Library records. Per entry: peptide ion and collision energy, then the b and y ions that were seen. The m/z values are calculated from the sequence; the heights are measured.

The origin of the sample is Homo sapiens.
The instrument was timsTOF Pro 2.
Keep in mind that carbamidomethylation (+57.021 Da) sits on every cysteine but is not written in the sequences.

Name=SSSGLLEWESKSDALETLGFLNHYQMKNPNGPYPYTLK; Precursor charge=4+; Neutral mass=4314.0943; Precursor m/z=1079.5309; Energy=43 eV
* 361.2445 -> 410 <y3>
* 432.2089 -> 574 <b5>
* 545.2930 -> 721 <b6>
* 575.3006 -> 1000 <y10^2>
* 621.3607 -> 410 <y5>
* 674.3356 -> 394 <b7>
* 696.3695 -> 869 <y12^2>
* 739.3439 -> 672 <b14^2>
* 795.8859 -> 574 <b15^2>
* 860.4149 -> 197 <b8>
* 910.9311 -> 197 <b17^2>
* 1033.0016 -> 721 <y17^2>
* 1089.5437 -> 344 <y18^2>
* 1149.5939 -> 803 <y10>
* 1191.5886 -> 820 <y20^2>
* 1248.1306 -> 672 <y21^2>
* 1263.6368 -> 606 <y11>
* 1298.6545 -> 410 <y22^2>
* 1462.6921 -> 443 <b26^2>

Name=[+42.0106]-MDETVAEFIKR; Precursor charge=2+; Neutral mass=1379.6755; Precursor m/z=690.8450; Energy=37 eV
* 289.0853 -> 764 <b2>
* 418.1279 -> 333 <b3>
* 519.1755 -> 569 <b4>
* 563.3664 -> 597 <y4>
* 618.2440 -> 153 <b5>
* 692.4090 -> 167 <y5>
* 763.4461 -> 486 <y6>
* 862.5145 -> 1000 <y7>
* 963.5622 -> 458 <y8>
* 1092.6047 -> 139 <y9>
* 1207.6317 -> 792 <y10>

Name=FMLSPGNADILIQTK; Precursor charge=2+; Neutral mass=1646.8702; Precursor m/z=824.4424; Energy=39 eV
* 279.1162 -> 916 <b2>
* 376.2191 -> 662 <y3>
* 392.2002 -> 789 <b3>
* 479.2323 -> 704 <b4>
* 489.3031 -> 690 <y4>
* 602.3872 -> 423 <y5>
* 715.4713 -> 338 <y6>
* 830.4982 -> 352 <y7>
* 901.5353 -> 479 <y8>
* 1015.5782 -> 408 <y9>
* 1046.4976 -> 141 <b10>
* 1072.5997 -> 296 <y10>
* 1159.5817 -> 394 <b11>
* 1169.6525 -> 1000 <y11>
* 1256.6844 -> 578 <y12>
* 1369.7686 -> 155 <y13>